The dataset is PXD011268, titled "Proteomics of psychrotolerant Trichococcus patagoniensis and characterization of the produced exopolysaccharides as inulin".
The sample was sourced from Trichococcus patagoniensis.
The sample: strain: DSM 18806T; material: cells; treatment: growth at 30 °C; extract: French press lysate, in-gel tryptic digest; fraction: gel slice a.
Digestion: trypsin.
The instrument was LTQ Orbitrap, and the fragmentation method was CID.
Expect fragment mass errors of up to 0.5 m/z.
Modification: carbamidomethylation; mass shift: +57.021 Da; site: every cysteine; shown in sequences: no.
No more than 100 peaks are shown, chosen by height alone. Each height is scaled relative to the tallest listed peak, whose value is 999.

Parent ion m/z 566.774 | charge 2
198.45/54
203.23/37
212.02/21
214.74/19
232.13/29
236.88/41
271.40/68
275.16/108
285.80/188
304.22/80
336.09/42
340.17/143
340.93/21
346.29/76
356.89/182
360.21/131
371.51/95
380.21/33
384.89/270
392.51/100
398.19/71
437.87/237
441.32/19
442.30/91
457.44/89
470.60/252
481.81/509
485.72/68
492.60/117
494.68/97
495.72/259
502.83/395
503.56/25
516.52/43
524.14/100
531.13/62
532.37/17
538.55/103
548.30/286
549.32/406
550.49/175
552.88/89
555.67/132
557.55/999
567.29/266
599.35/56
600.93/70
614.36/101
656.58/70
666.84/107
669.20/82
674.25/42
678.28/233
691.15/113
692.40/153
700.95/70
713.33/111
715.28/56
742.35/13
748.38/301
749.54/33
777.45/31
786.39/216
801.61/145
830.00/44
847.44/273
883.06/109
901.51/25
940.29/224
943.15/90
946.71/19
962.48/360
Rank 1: AVDVGQMEAGR, probability 99%
PTMs: none | Theoretical neutral mass: 1131.5343 Da | Cleavages seen: 5 of 10 | Protein: Amino acid ABC transporter substrate-binding protein (PAAT family) /amino acid ABC transporter membrane protein (PAAT family) (C8U37_12315, A0A2T5IBW2) | Residues: 613-623 | Protein's organism: Trichococcus patagoniensis | Residues the ladder does not order: A1-V2, Q6-A9, G10-R11
Assigned peaks: 557.55 precursor-H2O++; 481.81 y9++; 962.48 y9+; 748.38 y7+; 847.44 y8+; 442.30 b5+; 346.29 y6++; 674.25 y6-NH3+; 749.54 y7+ isotope; 232.13 y2+; 901.51 b9+